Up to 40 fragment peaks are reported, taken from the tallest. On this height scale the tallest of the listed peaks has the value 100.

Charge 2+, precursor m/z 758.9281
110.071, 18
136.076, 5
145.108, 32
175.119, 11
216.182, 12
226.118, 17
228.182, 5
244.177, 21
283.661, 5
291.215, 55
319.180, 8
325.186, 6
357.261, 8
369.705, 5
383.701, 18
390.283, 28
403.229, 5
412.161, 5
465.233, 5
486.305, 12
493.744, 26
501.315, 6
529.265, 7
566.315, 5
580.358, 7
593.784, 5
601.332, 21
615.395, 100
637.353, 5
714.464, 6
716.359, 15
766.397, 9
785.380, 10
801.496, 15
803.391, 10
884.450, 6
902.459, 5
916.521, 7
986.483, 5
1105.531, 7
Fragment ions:
145.11,whole tag
216.18,a1
226.12,PQ internal
244.18,b1
291.22,y1
325.19,VPQ internal
357.26,b2
390.28,y2
486.31,b3
501.32,y3-NH3
601.33,b4
615.40,y4
714.46,y5
716.36,b5
785.38,b6-H2O
801.50,y6
803.39,b6
884.45,b7-H2O
902.46,b7
916.52,y7
First choice: [iTRAQ4plex]-VLEDN[Deamidated]SVPQVK[iTRAQ4plex]
Estimated confidence: secure
Modifications: an iTRAQ 4-plex tag on the N-terminus, deamidation on N5 and an iTRAQ 4-plex tag on K11; Precursor error: +1.9 ppm; Cleavages seen: 9 of 10; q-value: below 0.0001; Source protein: Pyruvate dehydrogenase E1 component subunit beta, mitochondrial (Pdhb, Q9D051); Protein's organism: Mus musculus; Order taken from the database: P8-Q9

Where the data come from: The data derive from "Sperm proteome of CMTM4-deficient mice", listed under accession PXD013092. This one is from Mus musculus. Proteolysis: trypsin. MS used: Q Exactive.